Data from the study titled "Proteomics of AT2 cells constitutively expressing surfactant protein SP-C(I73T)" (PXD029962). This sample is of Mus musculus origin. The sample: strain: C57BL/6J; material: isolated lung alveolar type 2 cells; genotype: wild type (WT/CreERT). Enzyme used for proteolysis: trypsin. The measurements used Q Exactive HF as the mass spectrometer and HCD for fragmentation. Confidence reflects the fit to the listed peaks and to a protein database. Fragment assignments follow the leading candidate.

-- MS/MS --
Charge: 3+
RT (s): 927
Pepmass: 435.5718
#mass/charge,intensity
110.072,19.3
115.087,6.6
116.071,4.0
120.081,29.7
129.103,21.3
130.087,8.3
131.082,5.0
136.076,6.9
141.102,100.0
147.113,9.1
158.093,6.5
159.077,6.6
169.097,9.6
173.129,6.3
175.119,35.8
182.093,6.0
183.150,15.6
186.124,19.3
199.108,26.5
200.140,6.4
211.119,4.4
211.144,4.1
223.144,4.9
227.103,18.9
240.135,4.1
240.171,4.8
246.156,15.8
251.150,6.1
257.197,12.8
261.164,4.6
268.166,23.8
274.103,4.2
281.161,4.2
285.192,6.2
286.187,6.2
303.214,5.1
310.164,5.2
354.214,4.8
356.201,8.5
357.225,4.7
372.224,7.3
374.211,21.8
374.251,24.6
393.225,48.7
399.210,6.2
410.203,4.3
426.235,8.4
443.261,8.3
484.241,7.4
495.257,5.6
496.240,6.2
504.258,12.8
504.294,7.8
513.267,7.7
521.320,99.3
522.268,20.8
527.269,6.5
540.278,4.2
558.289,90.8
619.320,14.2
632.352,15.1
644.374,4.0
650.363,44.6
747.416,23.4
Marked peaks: 120.081 F immonium | 129.103 y1-H2O | 130.087 y1-NH3 | 131.082 int SA-CO | 147.113 y1 | 159.077 int SA | 186.124 b1 | 199.108 int PE-CO | 227.103 int PE | 257.197 a2 | 261.164 y4^2 | 268.166 b2-NH3 | 274.103 int SAD | 285.192 b2 | 286.187 y2-NH3 | 303.214 y2 | 354.214 b3-H2O | 357.225 y3-NH3 | 372.224 b3 | 374.211 y6^2 | 374.251 y3 | 426.235 b4-NH3 | 443.261 b4 | 504.258 int EFAR | 504.294 y4-NH3 | 521.320 y4 | 540.278 b5-H2O | 558.289 b5 | 632.352 y5-H2O | 650.363 y5 | 747.416 y6
Best hit: [+57.0215]-KVSADPEFARK, 55% / K[+57.0215]VSADPEFARK, 35%
Localization is not certain.
From protein: Carbonyl reductase [NADPH] 2 (Cbr2, P08074)
Location: 189-199
Neutral mass: 1303.694 Da